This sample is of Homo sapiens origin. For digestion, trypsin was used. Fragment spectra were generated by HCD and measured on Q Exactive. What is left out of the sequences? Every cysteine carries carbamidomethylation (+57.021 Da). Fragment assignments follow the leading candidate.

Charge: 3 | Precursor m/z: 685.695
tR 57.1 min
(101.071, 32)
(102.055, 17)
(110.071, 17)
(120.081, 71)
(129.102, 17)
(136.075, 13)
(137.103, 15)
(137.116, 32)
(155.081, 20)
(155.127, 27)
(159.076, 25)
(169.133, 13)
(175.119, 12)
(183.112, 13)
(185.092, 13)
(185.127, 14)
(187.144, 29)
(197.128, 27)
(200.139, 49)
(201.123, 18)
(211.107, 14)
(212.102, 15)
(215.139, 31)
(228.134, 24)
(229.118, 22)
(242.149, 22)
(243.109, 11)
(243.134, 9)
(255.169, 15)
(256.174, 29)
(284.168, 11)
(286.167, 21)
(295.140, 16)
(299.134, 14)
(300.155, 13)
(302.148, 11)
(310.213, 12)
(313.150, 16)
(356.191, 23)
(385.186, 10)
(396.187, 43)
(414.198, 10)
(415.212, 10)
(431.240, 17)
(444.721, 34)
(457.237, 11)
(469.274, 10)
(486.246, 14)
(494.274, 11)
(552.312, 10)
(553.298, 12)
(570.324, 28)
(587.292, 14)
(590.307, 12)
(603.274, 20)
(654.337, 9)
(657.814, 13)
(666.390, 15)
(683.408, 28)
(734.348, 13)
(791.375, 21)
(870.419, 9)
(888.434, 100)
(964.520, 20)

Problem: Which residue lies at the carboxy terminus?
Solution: It is lysine (K).

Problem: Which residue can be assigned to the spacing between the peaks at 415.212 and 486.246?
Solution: Subtraction gives 71.034, which matches the residue mass of alanine (A) (71.037).

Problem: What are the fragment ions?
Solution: 155.127 [y1], 286.167 [y2], 415.212 [y3], 486.246 [y4], 587.292 [y5], 791.375 [y7], 888.434 [y8], 444.721 [y8++], 215.139 [b2], 570.324 [b5], 683.408 [b6], 137.116 [y1-H2O], 870.419 [y8-H2O], 197.128 [b2-H2O], 310.213 [b3-H2O], 552.312 [b5-H2O], 553.298 [b5-NH3], 187.144 [a2], 295.140 [internal-PSQ-H2O], 302.148 [internal-PGF], 313.150 [internal-PSQ], 356.191 [internal-LQN], 414.198 [internal-PSQT], 457.237 [internal-TLQN], 469.274 [internal-LQNI], 603.274 [internal-PGFTAE], 101.071 [immonium Q], 102.055 [immonium E], 120.081 [immonium F]

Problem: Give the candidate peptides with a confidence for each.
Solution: ITLQNIPSQTAPGFTAEMK(+8) (0.99)

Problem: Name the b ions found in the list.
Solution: b2, b5 and b6.